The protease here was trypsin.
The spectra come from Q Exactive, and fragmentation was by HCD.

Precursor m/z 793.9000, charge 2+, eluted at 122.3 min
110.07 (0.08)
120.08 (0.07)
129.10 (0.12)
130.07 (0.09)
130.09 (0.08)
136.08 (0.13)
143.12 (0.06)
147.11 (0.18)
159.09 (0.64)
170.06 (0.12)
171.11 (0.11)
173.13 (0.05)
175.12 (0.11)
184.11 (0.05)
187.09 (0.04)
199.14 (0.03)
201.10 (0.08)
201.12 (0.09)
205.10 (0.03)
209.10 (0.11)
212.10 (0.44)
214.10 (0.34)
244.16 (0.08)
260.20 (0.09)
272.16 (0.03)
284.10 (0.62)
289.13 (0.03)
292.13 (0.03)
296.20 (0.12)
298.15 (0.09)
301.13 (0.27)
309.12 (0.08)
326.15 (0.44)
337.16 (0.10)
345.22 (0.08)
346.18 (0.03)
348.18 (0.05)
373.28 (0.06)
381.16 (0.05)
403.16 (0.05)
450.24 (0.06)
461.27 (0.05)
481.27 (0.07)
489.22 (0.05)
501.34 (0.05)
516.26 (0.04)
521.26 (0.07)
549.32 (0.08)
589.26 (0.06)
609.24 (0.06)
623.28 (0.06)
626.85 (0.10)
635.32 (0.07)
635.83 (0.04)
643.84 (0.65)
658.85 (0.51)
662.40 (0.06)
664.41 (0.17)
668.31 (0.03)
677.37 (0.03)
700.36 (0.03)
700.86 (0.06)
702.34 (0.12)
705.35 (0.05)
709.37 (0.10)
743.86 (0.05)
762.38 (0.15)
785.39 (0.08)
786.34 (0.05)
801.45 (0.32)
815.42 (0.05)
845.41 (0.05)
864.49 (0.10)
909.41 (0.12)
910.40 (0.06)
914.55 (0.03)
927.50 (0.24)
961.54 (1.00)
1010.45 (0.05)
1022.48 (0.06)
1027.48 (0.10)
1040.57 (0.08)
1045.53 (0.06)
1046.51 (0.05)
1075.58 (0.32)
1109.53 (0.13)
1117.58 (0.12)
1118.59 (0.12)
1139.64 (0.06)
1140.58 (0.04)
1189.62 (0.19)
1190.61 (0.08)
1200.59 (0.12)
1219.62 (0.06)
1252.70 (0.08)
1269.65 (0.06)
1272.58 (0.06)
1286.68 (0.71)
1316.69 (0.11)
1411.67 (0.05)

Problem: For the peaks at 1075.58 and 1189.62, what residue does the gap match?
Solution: Delta = 114.04; match: asparagine (N) (residue mass 114.04).

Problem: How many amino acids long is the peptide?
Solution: Length: 13 residues.

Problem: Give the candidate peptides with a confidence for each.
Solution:
  WNPNNPAEYQLLK (0.99)

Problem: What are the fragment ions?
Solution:
129.10 y1-H2O
130.09 y1-NH3
136.08 Y immonium
147.11 y1
159.09 W immonium
184.11 int. NP-CO
212.10 int. NP
260.20 y2
284.10 b2-NH3
292.13 int. YQ
301.13 b2
326.15 int. NPN
373.28 y3
381.16 b3-NH3
481.27 y8²⁺
501.34 y4
589.26 int. PAEYQ
609.24 b5-NH3
623.28 int. PNNPAE
635.32 y11-NH3²⁺
643.84 y11²⁺
664.41 y5
700.86 y12²⁺
702.34 int. PAEYQL
785.39 precursor-NH3²⁺
864.49 y7
961.54 y8
1075.58 y9
1189.62 y10
1269.65 y11-NH3
1286.68 y11
Another precursor seems to contribute: LSIYSIM[Oxidation]GGSTDGLR (2+), giving y1 175.12, b2 201.12, y3 345.22, y7 705.35, y8 762.38, y9 909.41, y11 1109.53